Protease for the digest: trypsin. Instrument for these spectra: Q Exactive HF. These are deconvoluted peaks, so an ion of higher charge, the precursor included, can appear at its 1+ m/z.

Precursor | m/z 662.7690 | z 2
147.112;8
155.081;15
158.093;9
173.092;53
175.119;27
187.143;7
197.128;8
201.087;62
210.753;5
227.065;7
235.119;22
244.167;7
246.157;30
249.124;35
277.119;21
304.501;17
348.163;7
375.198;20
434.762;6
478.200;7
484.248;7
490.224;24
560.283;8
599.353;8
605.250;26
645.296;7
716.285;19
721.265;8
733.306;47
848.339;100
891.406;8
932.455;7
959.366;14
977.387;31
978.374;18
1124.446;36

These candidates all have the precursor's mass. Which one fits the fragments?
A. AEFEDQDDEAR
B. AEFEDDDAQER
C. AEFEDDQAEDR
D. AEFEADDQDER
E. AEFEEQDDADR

Option: A; peptide: AEFEDQDDEAR. The counts of b and y ions that match are 10 for A, 6 for B, 7 for C, 5 for D and 5 for E.

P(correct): 99%
Fragment ions: {"175.119": "y1 +R", "246.157": "y2 +A", "375.198": "y3 +E", "490.224": "y4 +D", "605.250": "y5 +D", "733.306": "y6 +Q", "848.339": "y7 +D", "977.387": "y8 +E", "1124.446": "y9 +F", "201.087": "b2 +AE", "158.093": "y1-NH3", "716.285": "y6-NH3", "959.366": "y8-H2O", "173.092": "a2", "249.124": "int. EF-CO", "277.119": "int. EF"}